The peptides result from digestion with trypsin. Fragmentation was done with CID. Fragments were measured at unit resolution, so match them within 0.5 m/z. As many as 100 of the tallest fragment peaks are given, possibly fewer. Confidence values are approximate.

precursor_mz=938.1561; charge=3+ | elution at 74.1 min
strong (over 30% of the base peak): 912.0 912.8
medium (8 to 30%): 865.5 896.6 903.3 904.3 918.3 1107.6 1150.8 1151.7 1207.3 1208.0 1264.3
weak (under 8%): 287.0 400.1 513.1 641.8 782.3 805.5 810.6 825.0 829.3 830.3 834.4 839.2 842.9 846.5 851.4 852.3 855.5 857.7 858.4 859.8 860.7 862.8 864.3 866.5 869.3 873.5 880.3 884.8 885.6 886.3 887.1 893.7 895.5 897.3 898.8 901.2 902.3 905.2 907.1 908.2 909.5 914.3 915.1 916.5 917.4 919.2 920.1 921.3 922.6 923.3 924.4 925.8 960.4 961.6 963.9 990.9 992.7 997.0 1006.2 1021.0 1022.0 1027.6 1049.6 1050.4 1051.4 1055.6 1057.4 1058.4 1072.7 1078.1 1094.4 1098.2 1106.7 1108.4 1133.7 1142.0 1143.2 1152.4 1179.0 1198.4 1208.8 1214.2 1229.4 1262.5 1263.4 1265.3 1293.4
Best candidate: [Carbamidomethyl]-TQLISDGGIFDQVVSTGGGGHVQLLTR, probability 0.35
Explained peaks: y13^2 641.8, y20^2 1021.0, y21^2 +G 1049.6, y23^2 +SD 1150.8, y24^2 +I 1207.3, b2 +[Carbamidomethyl]-TQ 287.0, b3 +L 400.1, b8 829.3, b9-18 924.4, b8 isotope 830.3